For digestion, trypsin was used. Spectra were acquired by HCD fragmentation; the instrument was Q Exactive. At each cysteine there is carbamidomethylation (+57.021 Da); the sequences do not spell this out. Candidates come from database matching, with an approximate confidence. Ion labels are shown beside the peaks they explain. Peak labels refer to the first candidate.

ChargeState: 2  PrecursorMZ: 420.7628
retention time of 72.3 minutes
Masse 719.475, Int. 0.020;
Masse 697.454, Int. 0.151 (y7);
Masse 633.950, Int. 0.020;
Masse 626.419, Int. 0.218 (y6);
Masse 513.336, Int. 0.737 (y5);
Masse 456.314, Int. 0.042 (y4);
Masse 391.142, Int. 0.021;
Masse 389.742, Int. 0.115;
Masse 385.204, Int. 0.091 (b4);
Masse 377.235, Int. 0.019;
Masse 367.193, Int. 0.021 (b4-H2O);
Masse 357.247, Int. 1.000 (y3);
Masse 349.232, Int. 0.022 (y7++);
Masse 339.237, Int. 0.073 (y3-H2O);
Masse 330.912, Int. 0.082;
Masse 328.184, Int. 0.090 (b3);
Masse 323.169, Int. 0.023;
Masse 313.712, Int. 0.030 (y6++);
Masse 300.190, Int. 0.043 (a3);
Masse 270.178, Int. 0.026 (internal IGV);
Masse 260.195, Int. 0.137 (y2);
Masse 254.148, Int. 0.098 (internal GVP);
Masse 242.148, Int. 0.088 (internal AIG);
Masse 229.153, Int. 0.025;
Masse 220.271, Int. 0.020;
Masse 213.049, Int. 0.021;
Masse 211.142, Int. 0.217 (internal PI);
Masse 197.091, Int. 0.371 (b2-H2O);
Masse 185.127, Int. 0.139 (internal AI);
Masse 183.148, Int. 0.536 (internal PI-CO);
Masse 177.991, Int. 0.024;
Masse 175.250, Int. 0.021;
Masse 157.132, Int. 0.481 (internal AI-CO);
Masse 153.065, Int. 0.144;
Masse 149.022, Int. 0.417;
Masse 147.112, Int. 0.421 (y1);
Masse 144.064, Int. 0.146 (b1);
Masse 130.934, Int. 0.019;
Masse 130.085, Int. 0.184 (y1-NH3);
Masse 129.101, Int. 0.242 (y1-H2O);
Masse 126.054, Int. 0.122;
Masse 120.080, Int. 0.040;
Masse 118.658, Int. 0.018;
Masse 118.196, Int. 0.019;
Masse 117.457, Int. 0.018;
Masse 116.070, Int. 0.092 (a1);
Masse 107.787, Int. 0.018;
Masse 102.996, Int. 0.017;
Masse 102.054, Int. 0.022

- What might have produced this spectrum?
  (ac)-TAIGVPIK
Certainty: almost certain, 99%
Lower-ranked matches: none

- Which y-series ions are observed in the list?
  y1, y2, y3, y4, y5, y6 and y7.